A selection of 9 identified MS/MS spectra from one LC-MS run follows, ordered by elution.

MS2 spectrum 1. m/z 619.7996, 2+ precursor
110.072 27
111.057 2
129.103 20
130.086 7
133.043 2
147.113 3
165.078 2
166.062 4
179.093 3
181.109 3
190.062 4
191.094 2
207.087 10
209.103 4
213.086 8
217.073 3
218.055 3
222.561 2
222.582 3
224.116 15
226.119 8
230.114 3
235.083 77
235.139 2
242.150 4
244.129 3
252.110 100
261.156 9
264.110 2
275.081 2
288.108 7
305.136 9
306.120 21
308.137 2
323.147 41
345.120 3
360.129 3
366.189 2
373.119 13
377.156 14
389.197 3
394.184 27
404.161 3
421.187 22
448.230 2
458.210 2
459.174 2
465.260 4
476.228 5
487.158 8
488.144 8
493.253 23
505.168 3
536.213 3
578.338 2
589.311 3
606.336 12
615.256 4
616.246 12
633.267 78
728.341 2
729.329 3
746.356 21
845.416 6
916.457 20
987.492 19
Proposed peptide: NHAAVLPDC[Carbamidomethyl]NK [99%]
Marked peaks: {"y1": 147.11, "y2": 261.16, "y3": 421.19, "y4": 536.21, "y5": 633.27, "y6": 746.36, "y7": 845.42, "y8": 916.46, "y9": 987.49, "b2": 252.11, "b3": 323.15, "b4": 394.18, "b5": 493.25, "b6": 606.34, "y1-H2O": 129.10, "y1-NH3": 130.09, "y2-NH3": 244.13, "y3-NH3": 404.16, "y5-H2O": 615.26, "y5-NH3": 616.25, "y6-H2O": 728.34, "y6-NH3": 729.33, "b2-NH3": 235.08, "b3-H2O": 305.14, "b3-NH3": 306.12, "b4-NH3": 377.16, "b5-NH3": 476.23, "b6-NH3": 589.31, "a2": 224.12, "a4": 366.19, "a5": 465.26, "a6": 578.34, "internal HA-CO": 181.11, "internal HA": 209.10, "internal PD": 213.09, "internal AAV": 242.15, "internal C[Carbamidomethyl]N": 275.08, "internal PDC[Carbamidomethyl]": 373.12, "internal PDC[Carbamidomethyl]N": 487.16, "immonium H": 110.07, "immonium C(cam)": 133.04}

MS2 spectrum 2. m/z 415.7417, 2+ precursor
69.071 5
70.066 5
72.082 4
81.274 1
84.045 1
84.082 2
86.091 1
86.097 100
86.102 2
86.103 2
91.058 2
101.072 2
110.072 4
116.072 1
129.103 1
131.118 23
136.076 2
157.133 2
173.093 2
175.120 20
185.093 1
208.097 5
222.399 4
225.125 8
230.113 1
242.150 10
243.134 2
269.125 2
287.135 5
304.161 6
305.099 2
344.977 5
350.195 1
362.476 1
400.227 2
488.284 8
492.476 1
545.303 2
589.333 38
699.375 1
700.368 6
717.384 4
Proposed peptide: IQTALER [99%]
Marked peaks: {"y1": 175.12, "y2": 304.16, "y4": 488.28, "y5": 589.33, "y6": 717.38, "b2": 242.15, "y2-NH3": 287.14, "y6-H2O": 699.38, "y6-NH3": 700.37, "y6-H2O++": 350.20, "b2-NH3": 225.13, "internal TA": 173.09, "internal QT": 230.11, "internal LE": 243.13, "immonium E-H2O": 84.05, "immonium L/I": 86.10, "immonium Q": 101.07}

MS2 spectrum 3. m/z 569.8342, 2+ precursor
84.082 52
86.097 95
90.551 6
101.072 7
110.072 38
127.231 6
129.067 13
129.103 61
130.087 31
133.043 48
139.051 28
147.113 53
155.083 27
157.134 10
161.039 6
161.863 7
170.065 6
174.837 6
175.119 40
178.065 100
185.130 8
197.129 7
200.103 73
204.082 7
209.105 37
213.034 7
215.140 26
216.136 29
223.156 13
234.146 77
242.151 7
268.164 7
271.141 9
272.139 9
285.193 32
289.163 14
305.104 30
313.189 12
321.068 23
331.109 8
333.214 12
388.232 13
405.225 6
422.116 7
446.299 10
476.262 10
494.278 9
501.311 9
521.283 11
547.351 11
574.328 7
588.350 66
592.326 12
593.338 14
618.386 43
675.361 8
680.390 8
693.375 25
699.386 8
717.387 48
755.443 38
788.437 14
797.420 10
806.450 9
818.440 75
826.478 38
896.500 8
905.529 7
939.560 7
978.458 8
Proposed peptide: AGAIAHATLVSK [99%]
Marked peaks: {"y1": 147.11, "y2": 234.15, "y3": 333.21, "y4": 446.30, "y5": 547.35, "y6": 618.39, "y7": 755.44, "y8": 826.48, "y9": 939.56, "b2": 129.07, "b3": 200.10, "b4": 313.19, "b6": 521.28, "b7": 592.33, "b8": 693.38, "b9": 806.45, "b10": 905.53, "y1-H2O": 129.10, "y1-NH3": 130.09, "y2-H2O": 216.14, "y8-NH3++": 405.23, "b8-H2O": 675.36, "b9-H2O": 788.44, "a2": 101.07, "a4": 285.19, "internal AI-CO": 157.13, "internal AI": 185.13, "internal TL-H2O": 197.13, "internal AH": 209.11, "internal TL": 215.14, "internal GAI": 242.15, "immonium K-NH3": 84.08, "immonium L/I": 86.10, "immonium H": 110.07}

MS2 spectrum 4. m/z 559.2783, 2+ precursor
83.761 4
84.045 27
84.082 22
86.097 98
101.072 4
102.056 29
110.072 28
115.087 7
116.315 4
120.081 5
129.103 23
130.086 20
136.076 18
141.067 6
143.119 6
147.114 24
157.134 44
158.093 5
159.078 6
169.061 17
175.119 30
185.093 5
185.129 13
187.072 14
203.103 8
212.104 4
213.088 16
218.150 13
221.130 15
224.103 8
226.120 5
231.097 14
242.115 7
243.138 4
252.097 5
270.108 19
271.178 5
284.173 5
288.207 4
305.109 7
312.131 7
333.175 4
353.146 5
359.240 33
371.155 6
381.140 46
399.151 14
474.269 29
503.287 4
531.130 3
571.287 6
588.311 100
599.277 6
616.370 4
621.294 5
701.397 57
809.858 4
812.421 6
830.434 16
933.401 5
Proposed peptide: EGTEINDALR [99%]
Marked peaks: {"y1": 175.12, "y2": 288.21, "y3": 359.24, "y4": 474.27, "y5": 588.31, "y6": 701.40, "y7": 830.43, "b2": 187.07, "y1-NH3": 158.09, "y2-NH3": 271.18, "y5-NH3": 571.29, "y7-H2O": 812.42, "b2-H2O": 169.06, "b3-H2O": 270.11, "b4-H2O": 399.15, "a1": 102.06, "a2": 159.08, "internal AL-CO": 157.13, "internal AL": 185.13, "internal TE-CO": 203.10, "internal TE-H2O": 213.09, "internal TE": 231.10, "immonium E-H2O": 84.05, "immonium L/I": 86.10}

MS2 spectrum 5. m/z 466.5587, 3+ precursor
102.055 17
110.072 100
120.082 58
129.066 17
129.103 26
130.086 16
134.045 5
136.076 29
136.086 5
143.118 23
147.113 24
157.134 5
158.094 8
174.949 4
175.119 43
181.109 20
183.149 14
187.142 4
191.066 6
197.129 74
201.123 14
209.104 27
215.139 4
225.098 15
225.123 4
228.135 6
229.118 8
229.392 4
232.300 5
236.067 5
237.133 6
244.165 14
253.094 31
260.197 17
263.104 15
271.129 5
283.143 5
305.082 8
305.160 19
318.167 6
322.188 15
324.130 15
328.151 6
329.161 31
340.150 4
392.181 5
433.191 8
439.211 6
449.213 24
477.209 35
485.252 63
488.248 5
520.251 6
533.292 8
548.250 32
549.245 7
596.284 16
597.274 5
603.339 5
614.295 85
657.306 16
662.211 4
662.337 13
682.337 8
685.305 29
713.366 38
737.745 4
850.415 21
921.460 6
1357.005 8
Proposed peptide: [Gln->pyro-Glu]-QIDHAHVEYFR [99%]
Marked peaks: {"y1": 175.12, "y2": 322.19, "y3": 485.25, "y4": 614.30, "y5": 713.37, "y6": 850.42, "y7": 921.46, "b2": 225.12, "b3": 340.15, "b4": 477.21, "b5": 548.25, "b6": 685.31, "y1-NH3": 158.09, "y2-NH3": 305.16, "y4-H2O": 596.28, "y4-NH3": 597.27, "a2": 197.13, "a4": 449.21, "a5": 520.25, "a6": 657.31, "internal HA-CO": 181.11, "internal ID-CO": 201.12, "internal HA": 209.10, "internal DH-CO": 225.10, "internal ID": 229.12, "internal HV": 237.13, "internal DH": 253.09, "internal DHA": 324.13, "internal VEY": 392.18, "immonium E": 102.06, "immonium H": 110.07, "immonium F": 120.08, "immonium Y": 136.08}

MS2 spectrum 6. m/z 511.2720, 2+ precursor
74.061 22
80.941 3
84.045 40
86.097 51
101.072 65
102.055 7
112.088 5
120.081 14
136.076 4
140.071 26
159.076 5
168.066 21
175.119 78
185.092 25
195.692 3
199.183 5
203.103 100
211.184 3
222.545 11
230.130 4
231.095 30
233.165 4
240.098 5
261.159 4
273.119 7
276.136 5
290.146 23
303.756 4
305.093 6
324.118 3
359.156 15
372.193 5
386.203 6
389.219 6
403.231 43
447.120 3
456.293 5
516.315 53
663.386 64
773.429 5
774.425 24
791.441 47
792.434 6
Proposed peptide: TEQFLIDR [99%]
Marked peaks: {"y1": 175.12, "y2": 290.15, "y3": 403.23, "y4": 516.32, "y5": 663.39, "y6": 791.44, "b2": 231.10, "b3": 359.16, "y2-NH3": 273.12, "y3-NH3": 386.20, "y6-H2O": 773.43, "a1": 74.06, "a2": 203.10, "internal FL-CO": 233.17, "internal FL": 261.16, "internal QF": 276.14, "internal QFL": 389.22, "immonium E-H2O": 84.05, "immonium L/I": 86.10, "immonium Q": 101.07, "immonium E": 102.06, "immonium R-NH3": 112.09, "immonium F": 120.08}

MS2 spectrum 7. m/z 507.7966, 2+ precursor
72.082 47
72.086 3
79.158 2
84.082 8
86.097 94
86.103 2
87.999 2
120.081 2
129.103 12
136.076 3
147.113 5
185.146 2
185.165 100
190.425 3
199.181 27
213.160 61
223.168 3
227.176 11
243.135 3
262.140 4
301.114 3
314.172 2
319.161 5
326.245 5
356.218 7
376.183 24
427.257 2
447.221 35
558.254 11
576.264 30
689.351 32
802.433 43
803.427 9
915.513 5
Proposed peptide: VLLLEAGGDK [99%]
Marked peaks: {"y1": 147.11, "y2": 262.14, "y3": 319.16, "y4": 376.18, "y5": 447.22, "y6": 576.26, "y7": 689.35, "y8": 802.43, "y9": 915.51, "b2": 213.16, "b3": 326.25, "y1-H2O": 129.10, "y6-H2O": 558.25, "a2": 185.17, "internal LL-CO": 199.18, "internal LL": 227.18, "internal LE": 243.14, "internal AGGD": 301.11, "internal LEA": 314.17, "internal LLE": 356.22, "internal LLEA": 427.26, "immonium V": 72.08, "immonium K-NH3": 84.08, "immonium L/I": 86.10}

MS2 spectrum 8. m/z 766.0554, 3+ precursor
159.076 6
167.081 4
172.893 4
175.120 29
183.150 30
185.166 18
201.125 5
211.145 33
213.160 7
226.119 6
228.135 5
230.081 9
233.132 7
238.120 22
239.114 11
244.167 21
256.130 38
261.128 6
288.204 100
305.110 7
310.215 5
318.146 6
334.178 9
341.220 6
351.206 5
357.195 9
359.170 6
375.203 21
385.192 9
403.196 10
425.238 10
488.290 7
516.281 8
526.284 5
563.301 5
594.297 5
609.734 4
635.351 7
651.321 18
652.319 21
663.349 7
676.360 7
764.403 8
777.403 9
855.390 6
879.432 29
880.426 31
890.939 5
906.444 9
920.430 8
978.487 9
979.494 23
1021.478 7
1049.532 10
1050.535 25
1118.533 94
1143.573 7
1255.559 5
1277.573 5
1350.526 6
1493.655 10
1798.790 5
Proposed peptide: LPGTFPIVDTHPDETATTDLR [90%]
Marked peaks: {"y1": 175.12, "y2": 288.20, "y6": 676.36, "y7": 777.40, "y8": 906.44, "y9": 1021.48, "y10": 1118.53, "y16++": 890.94, "b2": 211.15, "b5": 516.28, "b4-H2O": 351.21, "a2": 183.15, "a5": 488.29, "internal PGT-H2O": 238.12, "internal PGT": 256.13, "internal PIV": 310.22, "internal PGTF": 403.20, "internal PIVD": 425.24, "internal PIVDT": 526.28, "internal PIVDTH": 663.35}

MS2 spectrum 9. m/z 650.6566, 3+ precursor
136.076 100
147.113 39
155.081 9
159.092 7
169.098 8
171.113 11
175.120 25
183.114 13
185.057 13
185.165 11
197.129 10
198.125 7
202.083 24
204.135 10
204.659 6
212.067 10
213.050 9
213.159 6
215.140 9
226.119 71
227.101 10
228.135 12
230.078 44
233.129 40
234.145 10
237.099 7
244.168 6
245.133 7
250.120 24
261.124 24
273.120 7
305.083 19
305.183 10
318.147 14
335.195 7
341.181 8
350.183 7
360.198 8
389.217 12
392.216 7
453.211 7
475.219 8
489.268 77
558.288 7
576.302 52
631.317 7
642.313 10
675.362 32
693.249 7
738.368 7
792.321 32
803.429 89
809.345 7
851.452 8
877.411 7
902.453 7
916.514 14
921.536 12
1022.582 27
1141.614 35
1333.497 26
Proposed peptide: DNYGPYVPQIGAVSPSTGK [99%]
Marked peaks: {"y1": 147.11, "y2": 204.14, "y3": 305.18, "y4": 392.22, "y5": 489.27, "y6": 576.30, "y7": 675.36, "y9": 803.43, "y10": 916.51, "y12": 1141.61, "b2": 230.08, "b7": 809.35, "y6-H2O": 558.29, "b2-H2O": 212.07, "b2-NH3": 213.05, "b6-NH3": 693.25, "b7-NH3": 792.32, "a2": 202.08, "internal GP": 155.08, "internal IG": 171.11, "internal VP": 197.13, "internal PQ-CO": 198.13, "internal PQ": 226.12, "internal GAV": 228.14, "internal PY-CO": 233.13, "internal PY": 261.12, "internal YGP": 318.15, "immonium Y": 136.08}

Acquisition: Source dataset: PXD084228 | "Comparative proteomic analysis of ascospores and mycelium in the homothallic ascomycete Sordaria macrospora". The sample under study is from Sordaria macrospora. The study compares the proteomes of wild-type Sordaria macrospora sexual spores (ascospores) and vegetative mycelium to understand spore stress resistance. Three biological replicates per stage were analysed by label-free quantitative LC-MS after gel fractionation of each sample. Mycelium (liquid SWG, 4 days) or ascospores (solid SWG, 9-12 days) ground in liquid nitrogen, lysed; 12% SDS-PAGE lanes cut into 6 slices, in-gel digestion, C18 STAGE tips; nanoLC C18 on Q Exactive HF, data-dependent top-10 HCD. Proteolysis was carried out with trypsin. The mass spectrometer used was Q Exactive HF, with HCD as the fragmentation method.